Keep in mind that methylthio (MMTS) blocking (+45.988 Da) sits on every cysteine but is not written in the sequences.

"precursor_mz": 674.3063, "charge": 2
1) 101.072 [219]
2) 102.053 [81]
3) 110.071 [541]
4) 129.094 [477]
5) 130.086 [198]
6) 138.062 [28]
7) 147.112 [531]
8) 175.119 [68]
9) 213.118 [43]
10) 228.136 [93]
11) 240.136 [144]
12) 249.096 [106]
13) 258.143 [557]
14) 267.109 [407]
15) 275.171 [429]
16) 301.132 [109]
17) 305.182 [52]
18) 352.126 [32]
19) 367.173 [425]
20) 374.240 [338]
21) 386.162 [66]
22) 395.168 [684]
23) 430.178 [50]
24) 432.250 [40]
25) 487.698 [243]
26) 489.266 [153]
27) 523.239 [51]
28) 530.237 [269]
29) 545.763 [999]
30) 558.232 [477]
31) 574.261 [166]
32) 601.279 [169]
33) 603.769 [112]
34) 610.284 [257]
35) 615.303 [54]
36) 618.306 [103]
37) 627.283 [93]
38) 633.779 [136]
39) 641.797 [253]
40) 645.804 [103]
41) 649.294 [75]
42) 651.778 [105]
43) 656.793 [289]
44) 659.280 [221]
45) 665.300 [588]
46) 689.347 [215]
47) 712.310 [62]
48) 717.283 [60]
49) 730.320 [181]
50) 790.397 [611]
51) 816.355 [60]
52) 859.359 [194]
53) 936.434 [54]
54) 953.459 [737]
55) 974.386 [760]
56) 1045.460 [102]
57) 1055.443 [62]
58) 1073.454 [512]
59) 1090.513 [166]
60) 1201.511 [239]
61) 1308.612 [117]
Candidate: GAEHYTAEDVQK
How sure: 0.90
Alternative assignments: -
Precursor mass error: -9.1 ppm | Bond coverage: 11 of 11 | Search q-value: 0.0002 | Measured neutral mass: 1346.598 Da
What each peak is: 101.072 a2+; 110.071 imm H; 130.086 y1-NH3+; 147.112 y1+; 228.136 int. VQ; 258.143 y2-NH3+; 267.109 int. EH; 275.171 y2+; 301.132 int. HY; 367.173 a4+; 374.240 y3+; 395.168 b4+; 430.178 b8++; 487.698 b9++; 489.266 y4+; 530.237 a5+; 545.763 y9++; 558.232 b5+; 601.279 y5-NH3+; 610.284 y10++; 618.306 y5+; 645.804 y11++; 659.280 b6+; 665.300 p-H2O++; 689.347 y6+; 712.310 b7-H2O+; 730.320 b7+; 790.397 y7+; 859.359 b8+; 936.434 y8-NH3+; 953.459 y8+; 974.386 b9+; 1045.460 a10+; 1055.443 b10-H2O+; 1073.454 b10+; 1090.513 y9+; 1201.511 b11+

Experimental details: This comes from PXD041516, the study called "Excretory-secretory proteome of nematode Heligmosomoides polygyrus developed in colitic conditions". The specimen is from Heligmosomoides polygyrus bakeri. Protease for the digest: trypsin. Acquired on LTQ Orbitrap Elite.